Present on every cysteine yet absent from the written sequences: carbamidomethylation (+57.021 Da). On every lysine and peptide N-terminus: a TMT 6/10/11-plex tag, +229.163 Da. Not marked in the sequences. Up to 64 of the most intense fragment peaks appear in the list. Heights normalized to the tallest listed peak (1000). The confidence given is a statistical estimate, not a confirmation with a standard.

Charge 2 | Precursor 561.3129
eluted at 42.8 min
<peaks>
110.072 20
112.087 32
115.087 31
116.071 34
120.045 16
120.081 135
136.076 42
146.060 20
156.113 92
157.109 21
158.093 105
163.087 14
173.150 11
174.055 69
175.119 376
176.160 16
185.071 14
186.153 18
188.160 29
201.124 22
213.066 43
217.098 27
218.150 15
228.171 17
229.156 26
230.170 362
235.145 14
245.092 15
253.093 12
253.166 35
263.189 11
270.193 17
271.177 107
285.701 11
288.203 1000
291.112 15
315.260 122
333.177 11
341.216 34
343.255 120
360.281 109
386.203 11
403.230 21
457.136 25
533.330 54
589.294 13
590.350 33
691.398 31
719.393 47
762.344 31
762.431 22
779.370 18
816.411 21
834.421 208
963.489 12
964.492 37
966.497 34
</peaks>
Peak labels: Imm-R-17 112.09 | y(1)-18 157.11 | y(1)-17 158.09 | y(1) 175.12 | whole tag 230.17 | y(2)-18 270.19 | y(2)-17 271.18 | y(2) 288.20 | a(1) 315.26 | b(1) 343.26 | y(3)-17 386.20 | y(3) 403.23 | b(2) 533.33 | y(5) 589.29 | b(3) 590.35 | a(4) 691.40 | b(4) 719.39 | y(6)-17 762.34 | y(6) 779.37 | b(5)-18 816.41 | b(5) 834.42
Proposed peptide: IW(kyn)GEDLR (90%)
Mods: oxidation to kynurenine on W2
Elemental formula: C47[13C]4H81N12[15N]O15
Monoisotopic mass: 1120.6080 Da
Explained intensity: 71%
Protein's organism: Mus musculus
Measured neutral mass: 1120.611 Da
Stretches of unproven order: none

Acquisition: The origin of the sample is Mus musculus. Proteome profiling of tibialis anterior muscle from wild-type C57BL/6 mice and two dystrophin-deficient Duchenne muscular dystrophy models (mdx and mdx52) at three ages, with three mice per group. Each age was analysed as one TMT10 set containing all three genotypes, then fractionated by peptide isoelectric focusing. Recorded for this sample: strain: C57BL/6 background; material: tibialis anterior muscle; health: mixed: healthy and Duchenne muscular dystrophy models; multiplexed genotypes: wild type, mdx, mdx52 (3 mice each); fraction: IEF fraction 36. Proteins were proteolysed with trypsin. The instrument in this experiment was Q Exactive; ions were fragmented by HCD.